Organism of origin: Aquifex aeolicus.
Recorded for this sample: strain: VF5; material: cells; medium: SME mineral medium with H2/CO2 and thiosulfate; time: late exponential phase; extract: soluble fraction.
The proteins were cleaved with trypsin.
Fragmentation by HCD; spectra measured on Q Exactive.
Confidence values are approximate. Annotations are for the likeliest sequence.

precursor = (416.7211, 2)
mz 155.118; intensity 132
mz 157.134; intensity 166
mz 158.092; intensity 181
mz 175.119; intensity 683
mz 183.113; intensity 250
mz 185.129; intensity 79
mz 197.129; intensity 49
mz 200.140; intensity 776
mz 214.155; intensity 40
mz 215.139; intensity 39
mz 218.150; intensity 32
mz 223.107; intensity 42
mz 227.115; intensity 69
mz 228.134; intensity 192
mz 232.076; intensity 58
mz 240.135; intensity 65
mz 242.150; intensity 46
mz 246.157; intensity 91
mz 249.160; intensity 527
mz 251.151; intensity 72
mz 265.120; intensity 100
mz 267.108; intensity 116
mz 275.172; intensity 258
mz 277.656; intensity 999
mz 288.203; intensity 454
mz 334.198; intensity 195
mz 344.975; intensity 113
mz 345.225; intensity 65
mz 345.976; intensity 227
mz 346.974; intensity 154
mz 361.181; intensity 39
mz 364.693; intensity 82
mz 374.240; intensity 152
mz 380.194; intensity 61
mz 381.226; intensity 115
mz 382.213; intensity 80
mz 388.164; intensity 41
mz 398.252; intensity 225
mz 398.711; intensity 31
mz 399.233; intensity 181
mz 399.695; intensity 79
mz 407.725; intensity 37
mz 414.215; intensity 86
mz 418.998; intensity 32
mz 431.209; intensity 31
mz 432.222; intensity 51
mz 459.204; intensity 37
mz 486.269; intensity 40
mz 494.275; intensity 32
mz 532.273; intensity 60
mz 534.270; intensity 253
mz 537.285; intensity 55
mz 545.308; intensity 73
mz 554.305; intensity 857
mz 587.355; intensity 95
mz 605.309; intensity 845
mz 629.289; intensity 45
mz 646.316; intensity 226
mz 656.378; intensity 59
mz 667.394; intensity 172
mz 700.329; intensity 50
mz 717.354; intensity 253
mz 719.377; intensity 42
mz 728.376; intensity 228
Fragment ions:
605.309,y5
200.140,a2
175.119,y1
288.203,y2
534.270,y4
228.134,b2
158.092,y1-NH3
ID: NLADMLR (weak); alternatively NLAC[+57.0215]VGAK (very weak)
Measured neutral mass: 831.428 Da